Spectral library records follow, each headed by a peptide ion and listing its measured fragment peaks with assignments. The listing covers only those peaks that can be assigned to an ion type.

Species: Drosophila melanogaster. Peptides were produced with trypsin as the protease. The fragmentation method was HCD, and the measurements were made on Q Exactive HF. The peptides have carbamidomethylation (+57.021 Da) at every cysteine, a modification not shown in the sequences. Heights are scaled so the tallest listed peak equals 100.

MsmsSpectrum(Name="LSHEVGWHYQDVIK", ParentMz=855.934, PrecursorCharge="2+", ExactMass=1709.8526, peaks=[(129.103, 30, "y1-18"), (130.086, 31, "y1-17"), (136.076, 7, "imm. Y"), (147.113, 44, "y1"), (225.098, 21, "internal SH"), (239.113, 10, "internal HE-28"), (249.098, 18, "internal HE-18"), (260.197, 43, "y2"), (267.108, 40, "internal HE"), (320.171, 38, "b3-18"), (338.182, 76, "b3"), (348.166, 9, "internal HEV-18"), (354.140, 26, "internal SHE"), (359.264, 21, "y3"), (366.175, 14, "internal HEV"), (439.231, 21, "a4"), (453.212, 8, "internal SHEV"), (467.226, 99, "b4"), (474.293, 15, "y4"), (548.286, 14, "b5-18"), (566.296, 42, "b5"), (602.351, 19, "y5"), (623.312, 27, "b6"), (676.806, 92, "b11^2"), (726.337, 33, "b12^2"), (755.876, 36, "y12^2"), (756.374, 41, "y12^2 iso1"), (765.412, 47, "y6"), (799.395, 23, "y13^2"), (809.393, 23, "b7"), (902.469, 53, "y7"), (946.449, 21, "b8"), (1088.546, 21, "y8"), (1109.520, 8, "b9"), (1145.575, 100, "y9"), (1244.643, 79, "y10"), (1352.601, 32, "b11"), (1373.679, 43, "y11"), (1451.662, 20, "b12")])
Confidence: 0.99

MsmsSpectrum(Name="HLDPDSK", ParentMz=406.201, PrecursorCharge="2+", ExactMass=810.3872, peaks=[(60.045, 6, "imm. S"), (70.066, 11, "imm. P"), (84.081, 43, "imm. K-17"), (86.097, 21, "imm. L/I"), (88.040, 5, "imm. D"), (101.108, 7, "imm. K"), (110.072, 100, "imm. H"), (129.103, 52, "y1-18"), (130.087, 26, "y1-17"), (147.113, 38, "y1"), (185.093, 2, "internal DP-28"), (213.087, 9, "internal DP"), (216.134, 15, "y2-18"), (217.119, 4, "y2-17"), (223.155, 37, "a2"), (234.145, 77, "y2"), (251.150, 49, "b2"), (300.119, 5, "internal PDS"), (328.114, 2, "internal DPD"), (348.166, 30, "b3-18"), (366.177, 35, "b3"), (428.215, 9, "y4-18"), (446.225, 32, "y4"), (561.258, 3, "y5"), (578.257, 8, "b5")])
Confidence: 0.95

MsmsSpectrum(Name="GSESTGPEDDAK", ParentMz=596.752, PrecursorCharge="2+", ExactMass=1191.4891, peaks=[(84.045, 11, "imm. E-18"), (84.081, 18, "imm. K-17"), (102.055, 67, "imm. E"), (117.066, 20, "a2"), (127.050, 55, "b2-18"), (129.103, 55, "y1-18"), (130.087, 15, "y1-17"), (145.061, 17, "b2"), (147.113, 69, "y1"), (218.150, 15, "y2"), (256.092, 23, "b3-18"), (333.177, 14, "y3"), (448.205, 14, "y4"), (674.299, 42, "y6"), (731.318, 100, "y7"), (832.366, 41, "y8"), (919.395, 57, "y9")])
Confidence: 0.99

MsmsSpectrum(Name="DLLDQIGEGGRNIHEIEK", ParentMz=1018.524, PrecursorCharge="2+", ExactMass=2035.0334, peaks=[(147.113, 16, "y1"), (201.123, 41, "a2"), (229.118, 55, "b2"), (258.145, 15, "y2-18"), (267.108, 12, "internal HE"), (276.156, 18, "y2"), (342.200, 23, "b3"), (357.176, 13, "internal LDQ"), (380.191, 9, "internal IHE"), (389.238, 35, "y3"), (457.230, 22, "b4"), (500.273, 11, "y4-18"), (518.283, 33, "y4"), (585.287, 28, "b5"), (655.341, 29, "y5"), (669.844, 10, "y12^2"), (698.372, 10, "b6"), (726.379, 10, "y13^2"), (759.888, 38, "b14^2"), (781.410, 11, "y14-18^2"), (781.899, 27, "y14-17^2"), (790.410, 48, "y14^2"), (824.407, 100, "b15^2"), (847.927, 18, "y15^2"), (880.950, 35, "b16^2"), (904.469, 13, "y16^2"), (945.471, 34, "b17^2"), (961.008, 22, "y17^2"), (1009.527, 21, "precursor-18^2"), (1010.017, 43, "precursor-17^2"), (1152.615, 34, "y10"), (1154.585, 10, "b11"), (1268.620, 14, "b12"), (1281.655, 12, "y11"), (1338.679, 67, "y12"), (1353.711, 20, "a13"), (1381.707, 37, "b13"), (1451.763, 23, "y13"), (1518.766, 31, "b14"), (1647.811, 25, "b15"), (1694.849, 14, "y15")])
Confidence: 0.99

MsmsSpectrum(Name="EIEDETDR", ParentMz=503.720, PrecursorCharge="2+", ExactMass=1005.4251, peaks=[(74.061, 29, "imm. T"), (84.045, 56, "imm. E-18"), (86.097, 100, "imm. L/I"), (102.055, 61, "a1"), (175.119, 42, "y1"), (215.139, 100, "a2"), (225.124, 29, "b2-18"), (290.146, 11, "y2"), (391.193, 28, "y3"), (520.233, 38, "y4"), (635.261, 58, "y5"), (746.299, 24, "y6-18"), (764.306, 70, "y6")])
Confidence: 0.99